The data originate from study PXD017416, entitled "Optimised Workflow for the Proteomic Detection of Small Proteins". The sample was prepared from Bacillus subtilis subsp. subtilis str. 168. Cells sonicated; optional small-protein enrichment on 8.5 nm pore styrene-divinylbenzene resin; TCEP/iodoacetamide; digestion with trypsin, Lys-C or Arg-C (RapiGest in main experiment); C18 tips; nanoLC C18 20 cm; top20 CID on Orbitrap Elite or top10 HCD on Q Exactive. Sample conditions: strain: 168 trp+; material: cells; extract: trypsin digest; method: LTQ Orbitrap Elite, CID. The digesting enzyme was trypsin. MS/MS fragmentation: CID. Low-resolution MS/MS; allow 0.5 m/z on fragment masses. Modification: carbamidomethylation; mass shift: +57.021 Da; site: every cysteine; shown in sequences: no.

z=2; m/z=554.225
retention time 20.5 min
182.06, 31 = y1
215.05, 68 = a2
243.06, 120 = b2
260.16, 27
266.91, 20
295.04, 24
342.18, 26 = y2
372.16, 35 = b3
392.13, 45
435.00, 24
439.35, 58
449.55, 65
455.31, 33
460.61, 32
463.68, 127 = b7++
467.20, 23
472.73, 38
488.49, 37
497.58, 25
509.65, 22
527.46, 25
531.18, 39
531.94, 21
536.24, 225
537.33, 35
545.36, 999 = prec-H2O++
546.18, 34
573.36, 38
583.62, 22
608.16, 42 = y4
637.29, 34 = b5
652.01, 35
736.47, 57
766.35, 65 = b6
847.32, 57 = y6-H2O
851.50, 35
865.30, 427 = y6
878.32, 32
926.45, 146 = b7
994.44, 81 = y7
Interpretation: IEEQHECY, confident
Modified residues: only the fixed ones
Formula: C46H66N12O18S
Calculated mass: 1106.4339 Da
Backbone bonds with an ion: 7 of 7
Protein: Uncharacterized protein YhfH (yhfH, O07606)
Cleavage: one end was not made by the enzyme